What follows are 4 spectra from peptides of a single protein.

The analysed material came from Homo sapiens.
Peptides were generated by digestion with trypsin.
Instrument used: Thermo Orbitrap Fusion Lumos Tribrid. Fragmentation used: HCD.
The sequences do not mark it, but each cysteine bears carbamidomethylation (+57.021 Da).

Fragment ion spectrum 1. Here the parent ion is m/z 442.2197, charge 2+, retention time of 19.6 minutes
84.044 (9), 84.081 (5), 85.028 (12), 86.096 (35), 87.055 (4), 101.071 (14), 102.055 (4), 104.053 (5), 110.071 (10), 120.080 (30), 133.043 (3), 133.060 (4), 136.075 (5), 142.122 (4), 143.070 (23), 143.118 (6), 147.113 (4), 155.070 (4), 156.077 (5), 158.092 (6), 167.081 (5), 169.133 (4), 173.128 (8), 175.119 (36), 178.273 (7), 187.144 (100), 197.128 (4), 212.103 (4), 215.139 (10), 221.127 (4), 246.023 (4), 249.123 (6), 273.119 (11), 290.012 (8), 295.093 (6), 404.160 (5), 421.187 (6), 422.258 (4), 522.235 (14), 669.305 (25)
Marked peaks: {"86.096": "L/I immonium", "104.053": "M immonium", "120.080": "F immonium", "158.092": "y_1-NH3", "175.119": "y_1", "187.144": "a_2", "197.128": "b_2-H2O", "215.139": "b_2", "221.127": "internal FT-CO", "249.123": "internal FT", "273.119": "y_2-NH3", "404.160": "y_3-NH3", "421.187": "y_3", "522.235": "y_4", "669.305": "y_5"}
Ranked matches:
  TLFTMDR | 95%

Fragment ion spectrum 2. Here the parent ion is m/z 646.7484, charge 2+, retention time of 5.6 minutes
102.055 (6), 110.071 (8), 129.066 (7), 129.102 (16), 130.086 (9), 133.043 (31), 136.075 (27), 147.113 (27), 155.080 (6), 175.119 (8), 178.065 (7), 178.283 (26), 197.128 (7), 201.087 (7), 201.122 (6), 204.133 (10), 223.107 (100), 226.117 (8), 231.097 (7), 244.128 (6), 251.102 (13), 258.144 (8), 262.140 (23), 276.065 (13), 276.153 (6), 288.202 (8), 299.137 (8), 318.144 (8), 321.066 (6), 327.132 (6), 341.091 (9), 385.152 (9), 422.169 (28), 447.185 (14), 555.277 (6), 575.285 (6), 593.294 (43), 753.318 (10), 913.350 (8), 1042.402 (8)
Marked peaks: {"102.055": "E immonium", "129.102": "y_1-H2O", "130.086": "y_1-NH3", "133.043": "C(cam) immonium", "136.075": "Y immonium", "147.113": "y_1", "155.080": "internal PG", "223.107": "a_2", "251.102": "b_2", "258.144": "y_2-H2O", "276.153": "y_2", "318.144": "internal PGY", "321.066": "internal CC", "447.185": "internal PGYE", "575.285": "y_5-H2O", "593.294": "y_5", "753.318": "y_6", "913.350": "y_7", "1042.402": "y_8"}
Ranked matches:
  SYECCPGYEK | 99%

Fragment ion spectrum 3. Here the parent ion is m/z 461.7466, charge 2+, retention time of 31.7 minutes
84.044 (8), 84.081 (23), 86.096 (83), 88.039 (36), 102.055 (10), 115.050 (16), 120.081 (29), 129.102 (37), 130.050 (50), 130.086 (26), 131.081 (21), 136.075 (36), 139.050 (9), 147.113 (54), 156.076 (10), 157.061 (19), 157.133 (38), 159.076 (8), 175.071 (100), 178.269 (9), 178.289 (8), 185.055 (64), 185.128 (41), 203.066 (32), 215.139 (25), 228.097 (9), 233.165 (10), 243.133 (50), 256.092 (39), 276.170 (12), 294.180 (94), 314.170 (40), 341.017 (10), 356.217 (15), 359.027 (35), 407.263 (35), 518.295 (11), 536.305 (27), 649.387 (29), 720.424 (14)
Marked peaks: {"84.044": "E-H2O immonium", "84.081": "K-NH3 immonium", "86.096": "L/I immonium", "88.039": "a_1", "102.055": "E immonium", "120.081": "F immonium", "129.102": "y_1-H2O", "130.086": "y_1-NH3", "131.081": "internal SA-CO", "147.113": "y_1", "157.133": "internal AL-CO", "159.076": "internal SA", "175.071": "a_2", "185.055": "b_2-H2O", "185.128": "internal AL", "203.066": "b_2", "215.139": "internal LE-CO", "243.133": "internal LE", "256.092": "b_3-H2O", "276.170": "y_2-H2O", "294.180": "y_2", "314.170": "internal ALE", "356.217": "internal LEI", "407.263": "y_3", "518.295": "y_4-H2O", "536.305": "y_4", "649.387": "y_5", "720.424": "y_6"}
Ranked matches:
  DSALEIFK | 99%

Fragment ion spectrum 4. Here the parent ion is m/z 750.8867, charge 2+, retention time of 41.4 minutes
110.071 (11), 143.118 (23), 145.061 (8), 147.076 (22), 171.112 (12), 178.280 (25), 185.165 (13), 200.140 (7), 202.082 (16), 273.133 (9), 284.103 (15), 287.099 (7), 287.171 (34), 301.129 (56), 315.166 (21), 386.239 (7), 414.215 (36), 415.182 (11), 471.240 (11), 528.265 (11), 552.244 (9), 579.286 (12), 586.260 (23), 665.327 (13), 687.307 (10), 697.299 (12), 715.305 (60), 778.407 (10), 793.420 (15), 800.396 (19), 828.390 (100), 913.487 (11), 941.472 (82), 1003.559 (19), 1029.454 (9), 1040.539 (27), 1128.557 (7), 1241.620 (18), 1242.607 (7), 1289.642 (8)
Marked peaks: {"110.071": "H immonium", "143.118": "internal IG-CO", "145.061": "internal SG", "147.076": "y_2", "171.112": "internal IG", "202.082": "internal SGG", "273.133": "a_2", "301.129": "b_2", "315.166": "internal SGGI", "414.215": "b_3", "415.182": "internal IGDE", "471.240": "b_4", "586.260": "b_5", "687.307": "a_6", "697.299": "b_6-H2O", "715.305": "b_6", "800.396": "a_7", "828.390": "b_7", "941.472": "b_8", "1040.539": "b_9", "1241.620": "b_12"}
Ranked matches:
  YHIGDEILVSGGIGA | 99%

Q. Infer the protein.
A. Transforming growth factor-beta-induced protein ig-h3 (TGFBI, Q15582).

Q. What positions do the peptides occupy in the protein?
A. SYECCPGYEK (81-90), TLFTMDR (490-496), YHIGDEILVSGGIGA (571-585), DSALEIFK (648-655).

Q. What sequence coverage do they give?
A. The covered part amounts to 40 of 683 residues (6%).